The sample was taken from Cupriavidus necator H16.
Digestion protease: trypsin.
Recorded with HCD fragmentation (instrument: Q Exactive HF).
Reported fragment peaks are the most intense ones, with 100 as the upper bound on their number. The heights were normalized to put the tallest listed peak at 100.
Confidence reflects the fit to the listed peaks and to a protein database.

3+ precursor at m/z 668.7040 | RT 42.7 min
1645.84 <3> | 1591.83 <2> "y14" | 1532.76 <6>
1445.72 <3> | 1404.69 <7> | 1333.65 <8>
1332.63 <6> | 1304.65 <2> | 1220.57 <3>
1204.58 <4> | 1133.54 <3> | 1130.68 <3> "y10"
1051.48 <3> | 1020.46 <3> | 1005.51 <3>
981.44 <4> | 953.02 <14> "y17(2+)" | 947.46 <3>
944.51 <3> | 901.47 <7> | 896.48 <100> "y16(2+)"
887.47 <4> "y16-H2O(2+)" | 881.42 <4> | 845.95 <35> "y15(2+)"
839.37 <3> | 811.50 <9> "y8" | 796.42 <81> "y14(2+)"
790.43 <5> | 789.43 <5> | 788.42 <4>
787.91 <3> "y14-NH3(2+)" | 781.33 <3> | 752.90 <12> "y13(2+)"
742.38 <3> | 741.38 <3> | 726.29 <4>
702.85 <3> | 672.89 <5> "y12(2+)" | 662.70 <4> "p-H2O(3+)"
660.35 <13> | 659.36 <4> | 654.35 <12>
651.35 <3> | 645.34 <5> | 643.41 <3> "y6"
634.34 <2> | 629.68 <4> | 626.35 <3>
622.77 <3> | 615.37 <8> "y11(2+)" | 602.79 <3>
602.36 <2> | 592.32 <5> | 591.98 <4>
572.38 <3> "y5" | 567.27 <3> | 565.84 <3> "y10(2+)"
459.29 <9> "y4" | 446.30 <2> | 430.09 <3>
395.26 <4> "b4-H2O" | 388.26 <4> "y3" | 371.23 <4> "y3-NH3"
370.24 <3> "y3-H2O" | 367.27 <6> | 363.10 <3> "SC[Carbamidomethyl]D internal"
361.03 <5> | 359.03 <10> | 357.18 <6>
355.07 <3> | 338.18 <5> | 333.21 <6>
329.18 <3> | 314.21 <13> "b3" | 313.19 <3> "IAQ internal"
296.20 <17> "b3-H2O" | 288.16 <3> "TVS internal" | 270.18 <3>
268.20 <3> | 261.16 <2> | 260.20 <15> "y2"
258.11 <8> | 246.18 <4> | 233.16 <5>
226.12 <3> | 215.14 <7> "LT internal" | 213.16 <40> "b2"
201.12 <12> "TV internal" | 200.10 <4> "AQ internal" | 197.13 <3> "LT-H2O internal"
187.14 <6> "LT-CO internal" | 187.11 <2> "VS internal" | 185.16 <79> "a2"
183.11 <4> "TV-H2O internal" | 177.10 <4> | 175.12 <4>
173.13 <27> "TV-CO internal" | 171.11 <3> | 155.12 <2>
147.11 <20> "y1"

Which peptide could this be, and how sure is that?
VLTVSC[Carbamidomethyl]DVYRPAAIAQLK (prob. 0.99)

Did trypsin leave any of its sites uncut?
No missed sites.

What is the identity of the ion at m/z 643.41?
That's y6 at m/z 643.41, in other words the last 6 residues (AIAQLK), charge 1+.

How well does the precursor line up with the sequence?
Theoretical m/z = 668.7031, thus error = +1.4 ppm.

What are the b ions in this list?
b2 and b3.